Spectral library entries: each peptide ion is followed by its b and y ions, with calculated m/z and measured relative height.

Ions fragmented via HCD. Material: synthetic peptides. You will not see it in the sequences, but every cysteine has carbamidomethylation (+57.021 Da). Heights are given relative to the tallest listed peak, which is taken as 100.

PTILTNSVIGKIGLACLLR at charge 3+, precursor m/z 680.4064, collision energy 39
802.460   100.0 y(7) / 175.119   82.8 y(1) /
1100.661   65.6 y(10) / 199.108   61.4 b(2) /
915.544   50.6 y(8) / 1213.745   41.6 y(11) /
632.355   21.1 y(5) / 1043.639   18.5 y(9) /
745.439   17.6 y(6) / 312.192   17.2 b(3) /
561.318   10.1 y(4) / 288.203   9.9 y(2) /
1399.845   8.1 y(13) / 401.287   7.5 y(3) /
864.514   7.5 y(16)^2 / 425.276   7.1 b(4) /
757.448   7.0 y(14)^2 / 1312.813   6.9 y(12) /
526.324   4.9 b(5)

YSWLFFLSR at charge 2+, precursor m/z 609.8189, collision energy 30
669.372   100.0 y(5) / 782.456   54.1 y(6) /
968.535   35.7 y(7) / 522.303   30.4 y(4) /
1055.567   21.1 y(8) / 251.103   10.5 b(2) /
437.182   9.7 b(3) / 375.235   7.2 y(3) /
262.151   6.7 y(2) / 175.119   4.7 y(1) /
550.266   3.3 b(4) / 484.771   0.9 y(7)^2 /
697.334   0.5 b(5)

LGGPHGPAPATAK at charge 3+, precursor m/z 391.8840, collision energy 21
530.780   100.0 y(12)^2 / 502.270   13.5 y(11)^2 /
487.287   5.8 y(5) / 244.147   5.4 y(5)^2 /
687.357   4.2 b(8) / 392.709   3.5 b(9)^2 /
171.113   3.4 b(2) / 712.399   3.4 y(8) /
655.377   3.2 y(7) / 425.233   2.5 y(9)^2 /
147.113   2.1 y(1) / 473.759   1.8 y(10)^2 /
231.627   1.8 b(5)^2 / 319.198   1.5 y(3) /
260.137   1.5 b(6)^2 / 356.703   1.4 y(8)^2 /
390.235   1.3 y(4) / 344.182   1.2 b(8)^2 /
519.267   1.1 b(6) / 328.192   1.0 y(7)^2 /
218.150   0.9 y(2)

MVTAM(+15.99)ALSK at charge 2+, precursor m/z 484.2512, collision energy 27
737.386   100.0 y(7) / 231.116   27.2 b(2) /
836.455   15.5 y(8) / 636.339   12.3 y(6) /
369.197   6.1 y(7)^2 / 565.301   5.5 y(5) /
234.145   4.2 y(2) / 332.164   3.2 b(3) /
418.266   2.6 y(4) / 147.113   2.3 y(1) /
418.731   2.0 y(8)^2 / 347.229   1.8 y(3) /
403.201   1.2 b(4) / 621.273   0.4 b(6)

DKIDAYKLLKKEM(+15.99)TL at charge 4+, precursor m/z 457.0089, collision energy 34
132.102   100.0 y(1) / 244.129   56.9 b(2) /
472.240   41.2 b(4) / 357.213   39.0 b(3) /
543.277   35.1 b(5) / 734.908   32.4 y(12)^2 /
706.341   26.1 b(6) / 560.344   19.1 y(9)^2 /
677.394   17.5 y(11)^2 / 565.311   16.9 b(14)^3 /
233.150   15.5 y(2) / 496.296   14.7 y(8)^2 /
428.253   13.6 y(10)^3 / 474.263   13.6 b(8)^2 /
765.417   12.3 y(6) / 834.436   12.0 b(7) /
878.502   10.1 y(7) / 451.932   7.5 y(11)^3 /
531.629   7.0 b(13)^3 / 482.617   6.5 b(12)^3 /
796.939   5.3 b(13)^2

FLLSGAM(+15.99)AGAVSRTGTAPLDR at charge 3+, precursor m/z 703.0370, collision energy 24
867.434   100.0 y(18)^2 / 923.976   80.6 y(19)^2 /
261.160   52.4 b(2) / 823.918   44.0 y(17)^2 /
759.888   16.5 y(15)^2 / 374.244   13.7 b(3) /
650.852   13.1 y(13)^2 / 795.407   12.5 y(16)^2 /
686.371   11.9 y(14)^2 / 461.276   5.3 b(4) /
537.289   4.6 y(10)^2 / 175.119   3.0 y(1) /
586.823   2.6 y(11)^2 / 622.341   2.5 y(12)^2 /
980.518   1.8 y(20)^2 / 589.334   1.6 b(6) /
500.283   1.6 y(4) / 807.407   1.5 b(8) /
830.437   1.3 y(8) / 571.320   1.3 y(5) /
518.297   1.2 b(5) / 672.367   1.0 y(6) /
729.389   1.0 y(7) / 736.370   1.0 b(7) /
718.372   0.9 b(15)^2 / 493.773   0.7 y(9)^2 /
935.466   0.7 b(10) / 864.428   0.6 b(9)

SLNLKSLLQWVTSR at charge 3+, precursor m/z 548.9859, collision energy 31
648.346   100.0 y(5) / 363.199   62.2 y(3) /
462.267   60.8 y(4) / 175.119   26.7 y(1) /
776.405   24.5 y(6) / 201.123   22.5 b(2) /
869.545   19.7 b(8) / 1089.605   15.8 y(9) /
722.917   15.7 y(12)^2 / 609.354   13.5 y(10)^2 /
756.461   8.8 b(7) / 315.166   7.2 b(3) /
665.896   6.1 y(11)^2

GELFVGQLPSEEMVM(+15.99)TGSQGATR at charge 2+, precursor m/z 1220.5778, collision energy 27
1596.699   100.0 y(15) / 844.456   49.2 b(8) /
731.372   16.8 b(7) / 546.292   15.1 b(5) /
798.853   12.7 y(15)^2 / 777.385   11.5 y(8) /
924.420   11.3 y(9) / 447.224   10.7 b(4) /
997.470   10.6 y(19)^2 / 1071.004   10.5 y(20)^2 /
1283.572   10.1 y(12) / 300.155   9.9 b(3) /
1894.863   5.8 y(18) / 404.225   5.7 y(4) /
1023.489   5.7 y(10) / 1709.783   4.6 y(16) /
947.935   4.1 y(18)^2 / 619.316   3.9 y(6) /
1154.529   3.8 y(11) / 276.167   2.7 y(2) /
175.119   2.3 y(1)

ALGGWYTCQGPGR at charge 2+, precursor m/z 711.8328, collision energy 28
938.415   100.0 y(8) / 775.352   79.3 y(7) /
1238.537   50.2 y(11) / 674.304   35.7 y(6) /
386.215   34.1 y(4) / 1124.494   18.7 y(9) /
185.128   18.7 b(2) / 485.251   14.6 b(5) /
514.273   14.2 y(5) / 329.193   13.8 y(3) /
619.772   10.8 y(11)^2 / 1181.516   10.7 y(10) /
562.751   8.8 y(9)^2 / 299.171   8.3 b(4) /
648.314   8.3 b(6) / 676.314   7.3 y(12)^2 /
242.150   6.5 b(3) / 469.711   5.9 y(8)^2 /
175.119   5.7 y(1) / 591.261   3.1 y(10)^2 /
749.362   2.7 b(7) / 1037.451   2.5 b(9) /
1248.547   2.0 b(12) / 1094.472   2.0 b(10) /
232.140   1.8 y(2) / 909.392   1.5 b(8) /
388.179   0.6 y(7)^2 / 337.656   0.5 y(6)^2